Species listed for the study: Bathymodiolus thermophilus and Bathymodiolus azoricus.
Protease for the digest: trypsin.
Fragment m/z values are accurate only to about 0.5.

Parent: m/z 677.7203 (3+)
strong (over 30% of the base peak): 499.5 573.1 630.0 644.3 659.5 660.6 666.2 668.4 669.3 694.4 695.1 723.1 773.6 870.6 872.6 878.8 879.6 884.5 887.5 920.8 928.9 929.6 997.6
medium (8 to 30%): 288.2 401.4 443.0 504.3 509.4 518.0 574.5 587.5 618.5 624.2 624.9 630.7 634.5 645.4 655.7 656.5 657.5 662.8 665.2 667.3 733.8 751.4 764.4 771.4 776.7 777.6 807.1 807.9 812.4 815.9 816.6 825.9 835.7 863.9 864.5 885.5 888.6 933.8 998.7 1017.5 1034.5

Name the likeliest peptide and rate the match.
LAYRPGIILFNEGGEIIR (confidence 99%)

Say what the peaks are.
y2+ = 288.2 | y3+ = 401.4 | b8++ = 443.0 | b9++ = 499.5 | b4+ = 504.3 | y9++ = 518.0 | b10++ = 573.1 | y10++ = 574.5 | y5+ = 587.5 | b11++ = 630.0 | y6+ = 644.3 | y6+ 13C = 645.4 | b12++ = 694.4 | b13++ = 723.1 | b14++ = 751.4 | y14++ = 764.4 | b7+ = 771.4 | y7+ = 773.6 | b15-H2O++ = 807.1 | b15++ = 815.9 | b16++ = 872.6 | b8+ = 884.5 | b8+ 13C = 885.5 | y8+ = 887.5 | y8+ 13C = 888.6 | b17++ = 928.9 | b9+ = 997.6 | b9+ 13C = 998.7 | y9+ = 1034.5

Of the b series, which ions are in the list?
b4, b7, b8, b9, b10, b11, b12, b13, b14, b15, b16 and b17.

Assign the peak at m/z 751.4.
The signal at m/z 751.4 corresponds to b14++, namely the first 14 residues (LAYRPGIILFNEGG), charge 2+.

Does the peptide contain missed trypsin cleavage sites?
No missed cleavages.